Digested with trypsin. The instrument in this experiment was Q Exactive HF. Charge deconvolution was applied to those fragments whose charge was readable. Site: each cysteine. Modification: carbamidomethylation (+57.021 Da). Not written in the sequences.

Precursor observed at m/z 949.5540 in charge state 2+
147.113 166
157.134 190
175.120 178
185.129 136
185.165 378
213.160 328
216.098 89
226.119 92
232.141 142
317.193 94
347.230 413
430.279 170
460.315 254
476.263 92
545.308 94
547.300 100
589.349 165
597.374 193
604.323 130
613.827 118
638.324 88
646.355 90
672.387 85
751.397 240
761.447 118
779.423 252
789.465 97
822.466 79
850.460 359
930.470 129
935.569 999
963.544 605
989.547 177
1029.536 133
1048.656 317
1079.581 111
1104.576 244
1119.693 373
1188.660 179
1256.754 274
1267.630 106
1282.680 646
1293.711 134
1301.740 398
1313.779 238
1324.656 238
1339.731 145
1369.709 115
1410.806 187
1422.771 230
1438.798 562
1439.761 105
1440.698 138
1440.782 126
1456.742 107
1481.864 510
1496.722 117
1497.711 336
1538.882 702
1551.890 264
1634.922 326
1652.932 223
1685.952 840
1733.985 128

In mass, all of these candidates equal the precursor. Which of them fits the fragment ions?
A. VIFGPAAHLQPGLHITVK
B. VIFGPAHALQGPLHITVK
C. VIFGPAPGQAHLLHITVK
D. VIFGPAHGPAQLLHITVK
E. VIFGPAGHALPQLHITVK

E, namely VIFGPAGHALPQLHITVK.

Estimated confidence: 0.99
Assignments: 147.113 is y1 +K, 347.230 is y3 +TV, 460.315 is y4 +I, 597.374 is y5 +H, 935.569 is y8 +PQL, 1048.656 is y9 +L, 1119.693 is y10 +A, 1256.754 is y11 +H, 1313.779 is y12 +G, 1481.864 is y14 +PA, 1538.882 is y15 +G, 1685.952 is y16 +F, 213.160 is b2 +VI, 779.423 is b8, 850.460 is b9 +A, 963.544 is b10 +L, 1188.660 is b12 +PQ, 1301.740 is b13 +L, 1438.798 is b14 +H, 1551.890 is b15 +I, 1652.932 is b16 +T, 1634.922 is b16-H2O, 1733.985 is b17-H2O, 185.165 is a2, 822.466 is a9, 1410.806 is a14, 157.134 is int AL-CO, 185.129 is int AL, 226.119 is int PQ, 476.263 is int PQLH, 547.300 is int PAGHAL, 589.349 is int PQLHI